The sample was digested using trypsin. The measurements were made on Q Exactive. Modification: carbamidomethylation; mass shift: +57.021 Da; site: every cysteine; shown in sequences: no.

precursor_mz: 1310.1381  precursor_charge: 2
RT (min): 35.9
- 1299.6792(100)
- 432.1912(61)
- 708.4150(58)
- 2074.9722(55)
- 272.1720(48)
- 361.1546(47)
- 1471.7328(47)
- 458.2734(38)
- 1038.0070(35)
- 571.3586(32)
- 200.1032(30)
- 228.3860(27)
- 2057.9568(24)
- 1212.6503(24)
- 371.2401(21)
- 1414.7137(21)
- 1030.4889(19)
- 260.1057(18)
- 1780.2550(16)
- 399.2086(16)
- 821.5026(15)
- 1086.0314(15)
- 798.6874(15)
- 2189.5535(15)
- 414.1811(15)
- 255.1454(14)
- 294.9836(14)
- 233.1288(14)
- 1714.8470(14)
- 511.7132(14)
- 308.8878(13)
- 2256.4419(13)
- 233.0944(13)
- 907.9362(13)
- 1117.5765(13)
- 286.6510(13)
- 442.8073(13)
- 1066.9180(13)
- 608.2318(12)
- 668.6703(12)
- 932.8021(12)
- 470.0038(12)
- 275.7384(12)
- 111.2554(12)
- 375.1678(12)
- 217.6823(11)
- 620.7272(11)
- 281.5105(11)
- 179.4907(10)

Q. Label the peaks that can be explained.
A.
mz,ion
272.1720,y2
371.2401,y3
458.2734,y4
571.3586,y5
708.4150,y6
821.5026,y7
1212.6503,y10
1299.6792,y11
1414.7137,y12
1471.7328,y13
907.9362,y16^2+
2074.9722,y18
1038.0070,y18^2+
233.0944,b2
361.1546,b3
432.1912,b4
255.1454,y2-NH3
2057.9568,y18-NH3
1086.0314,y19-NH3^2+
414.1811,b4-H2O
200.1032,internal-QA
260.1057,internal-MQ
375.1678,internal-PYN

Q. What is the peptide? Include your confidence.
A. TMQALPYNTQGN[+0.9840]SNNYLHLSVPR (confident)

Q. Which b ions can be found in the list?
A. b2, b3 and b4.

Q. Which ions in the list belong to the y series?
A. y2, y3, y4, y5, y6, y7, y10, y11, y12, y13, y16 and y18.